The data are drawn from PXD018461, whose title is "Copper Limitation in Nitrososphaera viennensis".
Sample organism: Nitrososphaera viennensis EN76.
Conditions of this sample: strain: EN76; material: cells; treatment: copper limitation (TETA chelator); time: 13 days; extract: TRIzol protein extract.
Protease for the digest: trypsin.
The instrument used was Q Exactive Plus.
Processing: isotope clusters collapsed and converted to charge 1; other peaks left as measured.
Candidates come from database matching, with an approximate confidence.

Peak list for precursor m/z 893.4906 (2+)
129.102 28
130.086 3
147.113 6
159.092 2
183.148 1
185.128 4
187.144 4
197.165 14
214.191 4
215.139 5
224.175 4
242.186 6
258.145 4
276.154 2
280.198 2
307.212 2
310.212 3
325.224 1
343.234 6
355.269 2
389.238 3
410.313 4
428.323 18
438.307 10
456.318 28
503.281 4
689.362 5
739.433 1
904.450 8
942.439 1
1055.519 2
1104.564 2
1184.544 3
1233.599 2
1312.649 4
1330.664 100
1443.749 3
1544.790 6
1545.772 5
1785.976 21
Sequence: KLTIPETVSQWNLEK
Confidence: very high
Calculated mass: 1784.9672 Da; Share of listed intensity explained: 87%; Backbone bonds with an ion: 11 of 14; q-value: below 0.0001; Protein match: Multifunctional fusion protein (rpoA, A0A060HJ87); Residues: 402-416; Organism: Nitrososphaera viennensis
Peak assignments:
y1-H2O: 129.102
y1-NH3: 130.086
y1: 147.113
Imm-W: 159.092
int. LT-CO: 187.144
a2: 214.191
int. LT: 215.139
b2-H2O: 224.175
b2: 242.186
y2-H2O: 258.145
y2: 276.154
b3-H2O: 325.224
b3: 343.234
y3: 389.238
a4: 428.323
b4-H2O: 438.307
b4: 456.318
y4: 503.281
y5: 689.362
y7: 904.450
y9: 1104.564
y10: 1233.599
y11-H2O: 1312.649
y11: 1330.664
y12: 1443.749
y13: 1544.790
precursor: 1785.976